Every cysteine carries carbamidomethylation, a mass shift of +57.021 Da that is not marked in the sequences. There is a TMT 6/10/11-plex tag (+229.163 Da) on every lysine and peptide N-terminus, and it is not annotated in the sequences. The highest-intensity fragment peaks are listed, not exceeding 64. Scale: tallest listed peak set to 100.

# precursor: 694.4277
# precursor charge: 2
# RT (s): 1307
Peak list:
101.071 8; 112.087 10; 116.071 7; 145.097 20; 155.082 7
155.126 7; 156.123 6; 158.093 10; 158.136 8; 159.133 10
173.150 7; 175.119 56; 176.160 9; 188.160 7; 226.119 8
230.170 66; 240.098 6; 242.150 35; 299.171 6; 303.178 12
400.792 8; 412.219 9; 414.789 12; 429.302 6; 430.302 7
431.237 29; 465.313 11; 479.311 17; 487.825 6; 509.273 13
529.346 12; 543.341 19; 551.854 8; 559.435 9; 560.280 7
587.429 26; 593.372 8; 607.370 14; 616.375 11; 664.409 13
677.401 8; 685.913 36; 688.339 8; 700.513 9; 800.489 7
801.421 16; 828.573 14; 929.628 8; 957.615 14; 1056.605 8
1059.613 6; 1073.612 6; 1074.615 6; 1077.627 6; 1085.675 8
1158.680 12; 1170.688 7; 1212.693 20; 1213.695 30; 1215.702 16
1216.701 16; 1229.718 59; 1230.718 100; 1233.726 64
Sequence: KLQEQQR, probability 99%
PTMs: only the fixed ones
Precursor error: +4.3 ppm
Explained intensity: 38%
Bonds covered: 6 of 6
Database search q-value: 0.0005
Protein: Nucleobindin-1 (Nucb1, Q02819)
Protein's organism: Mus musculus
Observed mass: 1386.841 Da
Order taken from the database: none
Assigned peaks: 101.071 [imm. Q], 112.087 [imm. R-NH3], 158.093 [y(1)-NH3], 175.119 [y(1)], 230.170 [intact tag], 303.178 [y(2)], 431.237 [y(3)], 479.311 [b(4)^2], 543.341 [b(5)^2], 559.435 [a(1)], 560.280 [y(4)], 587.429 [b(1)], 607.370 [b(6)^2], 685.913 [parent-NH3^2], 688.339 [y(5)], 700.513 [b(2)], 801.421 [y(6)], 828.573 [b(3)], 957.615 [b(4)], 1085.675 [b(5)]

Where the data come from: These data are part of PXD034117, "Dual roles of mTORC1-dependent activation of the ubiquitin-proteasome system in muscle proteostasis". Source species: Mus musculus. The protein sample was treated with trypsin for digestion. Run on Q Exactive HF.